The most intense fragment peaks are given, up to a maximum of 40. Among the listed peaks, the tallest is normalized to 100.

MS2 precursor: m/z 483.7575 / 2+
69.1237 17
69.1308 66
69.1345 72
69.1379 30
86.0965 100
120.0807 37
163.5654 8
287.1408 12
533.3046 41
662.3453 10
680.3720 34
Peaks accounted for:
mz,ion
533.30,y5+
680.37,y6+
287.14,b2+
86.10,imm. L/I
120.08,imm. F
First choice: (+42.01)-MLFTGTVR [90%]
Mods: acetylation on the N-terminus
Chemical formula: C43H71N11O12S
Calculated monoisotopic mass: 965.5004 Da
Matched intensity: 52%
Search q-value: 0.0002

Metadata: Taxonomy: Caenorhabditis elegans. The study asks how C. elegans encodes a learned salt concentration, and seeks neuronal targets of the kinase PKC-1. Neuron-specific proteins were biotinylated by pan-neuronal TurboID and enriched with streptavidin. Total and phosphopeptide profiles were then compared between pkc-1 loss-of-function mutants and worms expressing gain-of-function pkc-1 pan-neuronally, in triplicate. Conditions of this sample: material: whole animals, neuronal proteins labelled by TurboID; genotype: pan-neuronal pkc-1(A160E) gain of function; pan-neuronal TurboID; time: young adult; extract: streptavidin-enriched proteins, total peptides. The sample was digested using trypsin. Spectra from Q Exactive HF, fragmentation method HCD.